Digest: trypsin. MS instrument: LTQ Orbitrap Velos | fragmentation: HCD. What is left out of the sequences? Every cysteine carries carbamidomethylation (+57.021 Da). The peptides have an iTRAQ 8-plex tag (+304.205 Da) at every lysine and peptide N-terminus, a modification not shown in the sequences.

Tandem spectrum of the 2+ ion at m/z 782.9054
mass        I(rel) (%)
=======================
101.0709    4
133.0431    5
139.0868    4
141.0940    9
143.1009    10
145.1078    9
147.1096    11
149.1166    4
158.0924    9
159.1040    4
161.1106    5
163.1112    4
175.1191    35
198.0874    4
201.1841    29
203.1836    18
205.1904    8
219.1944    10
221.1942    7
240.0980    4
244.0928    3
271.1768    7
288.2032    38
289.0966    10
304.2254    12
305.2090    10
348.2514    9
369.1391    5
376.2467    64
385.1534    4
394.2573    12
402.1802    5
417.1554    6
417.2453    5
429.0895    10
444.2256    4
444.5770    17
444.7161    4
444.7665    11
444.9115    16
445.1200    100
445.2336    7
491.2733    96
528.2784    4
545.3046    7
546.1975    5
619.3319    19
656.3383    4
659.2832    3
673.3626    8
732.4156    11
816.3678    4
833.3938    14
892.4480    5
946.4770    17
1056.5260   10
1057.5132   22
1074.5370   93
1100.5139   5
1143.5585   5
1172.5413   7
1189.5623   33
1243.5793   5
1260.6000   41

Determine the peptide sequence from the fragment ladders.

Precursor at m/z 782.9054 and 2+, hence neutral mass 1563.796 Da.

The y ions, taken from the C-terminus, build up from water plus a proton (19.018):
y1 175.1191: +156.1013 = R
y2 288.2032: +113.0841 = L/I
y3 417.2453: +129.0421 = E
y4 545.3046: +128.0593 = Q
y5 673.3626: +128.0580 = Q
y6 833.3938: +160.0312 = C(+57.02)
y7 946.4770: +113.0832 = L/I
y8 1074.5370: +128.0600 = Q
y9 1189.5623: +115.0253 = D
Beyond the last y ion, up to the whole peptide (MH+): 375.24 = A with the terminal +304.21

In the b series, reading runs from the N-terminus and begins at a proton (1.007):
b1 376.2467: +375.2394 = A with the terminal +304.21
b2 491.2733: +115.0266 = D
b3 619.3319: +128.0586 = Q
b4 732.4156: +113.0837 = L/I
b5 892.4480: +160.0324 = C(+57.02)

The matched sequence, ADQLCQQELR, has a theoretical mass of 1563.798 Da. Caveat: nothing in these steps tells L from I.

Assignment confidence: 99%
Fragment assignments: 491.2733 (b2), 1074.5370 (y8), 376.2467 (b1), 288.2032 (y2), 175.1191 (y1), 1189.5623 (y9), 1057.5132 (y8-NH3), 619.3319 (b3), 946.4770 (y7), 833.3938 (y6), 732.4156 (b4), 305.2090 (cleaved tag), 1056.5260 (y8-H2O), 289.0966 (int. CQ), 158.0924 (y1-NH3), 348.2514 (a1), 673.3626 (y5), 1172.5413 (y9-NH3), 545.3046 (y4), 271.1768 (y2-NH3), 417.1554 (int. CQQ), 546.1975 (int. CQQE), 417.2453 (y3), 402.1802 (int. QLC), 892.4480 (b5), 133.0431 (imm(C(cam))), 656.3383 (y5-NH3), 816.3678 (y6-NH3), 101.0709 (imm(Q)), 528.2784 (y4-NH3), 244.0928 (int. DQ)